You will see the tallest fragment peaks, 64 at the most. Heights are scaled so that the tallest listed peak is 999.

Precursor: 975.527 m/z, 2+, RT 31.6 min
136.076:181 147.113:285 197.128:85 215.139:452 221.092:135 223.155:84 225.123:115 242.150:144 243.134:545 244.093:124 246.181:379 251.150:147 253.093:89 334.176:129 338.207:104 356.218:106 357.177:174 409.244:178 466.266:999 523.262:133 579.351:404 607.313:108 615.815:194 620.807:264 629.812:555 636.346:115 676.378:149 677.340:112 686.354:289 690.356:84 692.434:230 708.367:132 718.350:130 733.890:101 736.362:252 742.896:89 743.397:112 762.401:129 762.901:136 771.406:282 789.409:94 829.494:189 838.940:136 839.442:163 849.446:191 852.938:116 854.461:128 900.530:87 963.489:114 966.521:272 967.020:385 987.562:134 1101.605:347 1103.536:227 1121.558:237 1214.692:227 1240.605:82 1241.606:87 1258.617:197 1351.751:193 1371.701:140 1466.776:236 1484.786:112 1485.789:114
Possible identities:
- ELLQDHLNSAHLIGYVK, almost certain
Modified residues: none
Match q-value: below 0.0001
Order not fixed by the main ion series: E1-L2
Assigned peaks:
* 466.266 = y4
* 629.812 = b11++
* 243.134 = b2
* 215.139 = a2
* 579.351 = y5
* 967.020 = p-NH3++
* 246.181 = y2
* 1101.605 = y10
* 686.354 = b12++
* 147.113 = y1
* 771.406 = b14++
* 966.521 = p-H2O++
* 620.807 = b11-H2O++
* 736.362 = b6
* 1121.558 = b10
* 1466.776 = y13
* 692.434 = y6
* 1214.692 = y11
* 1258.617 = b11
* 1351.751 = y12
* 849.446 = b7
* 829.494 = y7
* 136.076 = Imm-Y
* 409.244 = y3
* 357.177 = int LQD
* 676.378 = y12++
* 251.150 = int HL
* 242.150 = int LQ
* 1371.701 = b12
* 762.901 = b14-NH3++
* 221.092 = int GY
* 987.562 = y9
* 708.367 = a6
* 718.350 = b6-H2O
* 762.401 = b14-H2O++
* 334.176 = int IGY
* 854.461 = y15++
* 244.093 = int QD
* 852.938 = b15++
* 225.123 = b2-H2O
* 1485.789 = b13 isotope
* 963.489 = b8
* 743.397 = b13++ isotope
* 1484.786 = b13
* 356.218 = b3
* 338.207 = b3-H2O
* 733.890 = y13++
* 789.409 = y14-NH3++
* 742.896 = b13++
* 253.093 = int DH
* 900.530 = y8
* 1241.606 = b11-H2O isotope
* 223.155 = int HL-CO
* 1240.605 = b11-H2O

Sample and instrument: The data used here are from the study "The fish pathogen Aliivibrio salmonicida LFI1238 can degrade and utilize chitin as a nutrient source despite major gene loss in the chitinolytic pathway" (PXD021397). The sample analysed here came from Aliivibrio salmonicida LFI1238. Digestion protease: trypsin. Fragmentation: HCD; instrument: Q Exactive.